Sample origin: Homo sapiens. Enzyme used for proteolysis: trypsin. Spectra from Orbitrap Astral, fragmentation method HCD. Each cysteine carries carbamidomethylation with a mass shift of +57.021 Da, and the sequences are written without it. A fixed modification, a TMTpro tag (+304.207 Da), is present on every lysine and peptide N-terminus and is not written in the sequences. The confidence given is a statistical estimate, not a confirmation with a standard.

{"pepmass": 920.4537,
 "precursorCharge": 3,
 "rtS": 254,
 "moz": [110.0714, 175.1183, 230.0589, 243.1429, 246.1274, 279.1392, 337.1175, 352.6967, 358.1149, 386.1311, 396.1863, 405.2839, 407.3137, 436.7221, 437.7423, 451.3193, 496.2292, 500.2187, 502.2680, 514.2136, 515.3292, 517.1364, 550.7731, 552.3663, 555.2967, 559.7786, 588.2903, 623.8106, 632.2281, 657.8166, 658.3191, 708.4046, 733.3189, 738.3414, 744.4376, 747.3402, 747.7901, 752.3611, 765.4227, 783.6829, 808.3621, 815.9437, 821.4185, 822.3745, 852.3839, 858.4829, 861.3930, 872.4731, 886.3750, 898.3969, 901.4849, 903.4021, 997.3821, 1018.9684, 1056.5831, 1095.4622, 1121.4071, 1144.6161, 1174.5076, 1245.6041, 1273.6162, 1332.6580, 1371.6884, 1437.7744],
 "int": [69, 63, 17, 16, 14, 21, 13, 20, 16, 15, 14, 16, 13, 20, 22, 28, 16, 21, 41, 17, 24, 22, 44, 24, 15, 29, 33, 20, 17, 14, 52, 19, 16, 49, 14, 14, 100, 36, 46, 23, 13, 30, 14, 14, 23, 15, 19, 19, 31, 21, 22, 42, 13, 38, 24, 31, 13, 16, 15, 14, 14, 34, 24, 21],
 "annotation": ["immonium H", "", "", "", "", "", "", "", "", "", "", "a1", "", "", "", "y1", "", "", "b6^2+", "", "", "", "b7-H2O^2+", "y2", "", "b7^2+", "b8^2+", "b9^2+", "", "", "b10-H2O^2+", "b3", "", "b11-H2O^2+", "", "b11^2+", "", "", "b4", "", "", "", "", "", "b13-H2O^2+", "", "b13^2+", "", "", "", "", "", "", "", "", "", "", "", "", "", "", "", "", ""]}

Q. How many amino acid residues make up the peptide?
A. Peptide length = 20 residues.

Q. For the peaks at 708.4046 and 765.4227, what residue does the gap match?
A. The gap equals 57.0181 and corresponds to glycine (G), which has a residue mass of 57.0215.

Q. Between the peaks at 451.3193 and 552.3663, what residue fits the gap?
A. Gap of 101.0470 observed, consistent with residue mass 101.0477 for threonine (T).

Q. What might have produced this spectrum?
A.
1. QFQGHTDGASCIDISNDGTK	99%

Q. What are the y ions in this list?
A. y1 and y2.